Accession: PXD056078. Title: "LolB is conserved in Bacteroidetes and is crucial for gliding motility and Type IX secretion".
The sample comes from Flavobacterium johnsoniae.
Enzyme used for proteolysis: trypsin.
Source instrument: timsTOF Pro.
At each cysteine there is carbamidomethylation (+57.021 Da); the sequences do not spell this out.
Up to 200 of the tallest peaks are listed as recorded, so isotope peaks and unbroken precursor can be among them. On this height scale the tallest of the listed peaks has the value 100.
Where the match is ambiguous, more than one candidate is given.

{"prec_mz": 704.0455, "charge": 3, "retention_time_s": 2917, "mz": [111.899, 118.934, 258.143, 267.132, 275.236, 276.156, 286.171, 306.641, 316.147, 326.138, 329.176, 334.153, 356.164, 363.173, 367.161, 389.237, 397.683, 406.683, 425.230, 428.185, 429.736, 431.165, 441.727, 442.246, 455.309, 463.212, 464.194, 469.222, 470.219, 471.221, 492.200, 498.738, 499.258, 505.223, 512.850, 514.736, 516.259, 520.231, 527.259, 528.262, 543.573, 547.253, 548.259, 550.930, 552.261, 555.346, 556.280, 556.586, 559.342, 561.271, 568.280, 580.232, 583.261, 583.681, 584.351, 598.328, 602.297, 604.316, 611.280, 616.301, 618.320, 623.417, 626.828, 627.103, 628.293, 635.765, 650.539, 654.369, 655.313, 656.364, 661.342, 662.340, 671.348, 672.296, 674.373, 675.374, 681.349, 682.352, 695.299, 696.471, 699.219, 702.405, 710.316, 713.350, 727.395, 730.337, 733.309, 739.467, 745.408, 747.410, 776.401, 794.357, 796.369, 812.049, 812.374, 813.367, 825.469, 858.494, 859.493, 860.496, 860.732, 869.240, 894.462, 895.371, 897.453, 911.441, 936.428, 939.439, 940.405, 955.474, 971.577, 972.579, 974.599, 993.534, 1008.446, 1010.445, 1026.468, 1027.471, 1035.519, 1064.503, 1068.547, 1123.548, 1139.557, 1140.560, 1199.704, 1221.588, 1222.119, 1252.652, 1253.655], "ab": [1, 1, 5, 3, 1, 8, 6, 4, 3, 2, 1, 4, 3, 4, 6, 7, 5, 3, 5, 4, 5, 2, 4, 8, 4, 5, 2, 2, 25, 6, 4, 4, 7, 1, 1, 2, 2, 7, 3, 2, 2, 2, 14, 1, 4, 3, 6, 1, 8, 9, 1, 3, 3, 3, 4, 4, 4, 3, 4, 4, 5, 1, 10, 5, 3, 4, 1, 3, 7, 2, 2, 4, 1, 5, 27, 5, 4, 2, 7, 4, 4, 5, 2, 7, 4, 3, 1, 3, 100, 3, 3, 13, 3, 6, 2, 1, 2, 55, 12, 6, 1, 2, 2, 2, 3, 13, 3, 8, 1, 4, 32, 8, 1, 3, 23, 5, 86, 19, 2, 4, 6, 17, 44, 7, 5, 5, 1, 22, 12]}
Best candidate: SPFHNQTVDLLIADGLIEK
Probability: 99%
Competing matches: none found
Calculated monoisotopic mass: 2109.1106 Da; Precursor error: +1.9 ppm
Matched peaks:
- 745.408: y7
- 1026.468: b9
- 858.494: y8
- 1139.557: b10
- 971.577: y9
- 674.373: y6
- 1008.446: b9-H2O
- 1252.652: b11
- 1027.471: b9 M+1
- 794.357: b7-H2O
- 911.441: b8
- 859.493: y8 M+1
- 1253.655: b11 M+1
- 626.828: b11²⁺
- 561.271: b10-H2O²⁺
- 276.156: y2
- 972.579: y9 M+1
- 559.342: y5
- 1140.560: b10 M+1
- 389.237: y3
- 860.496: y8 M+2
- 397.683: b7-H2O²⁺
- 675.374: y6 M+1
- 258.143: y2-H2O
- 1199.704: y11
- 727.395: y7-H2O
- 583.261: b5
- 356.164: b6²⁺
- 406.683: b7²⁺
- 776.401: b14²⁺
- 469.222: b4
- 656.364: y6-H2O
- 329.176: y6-NH3²⁺
- 505.223: b9-NH3²⁺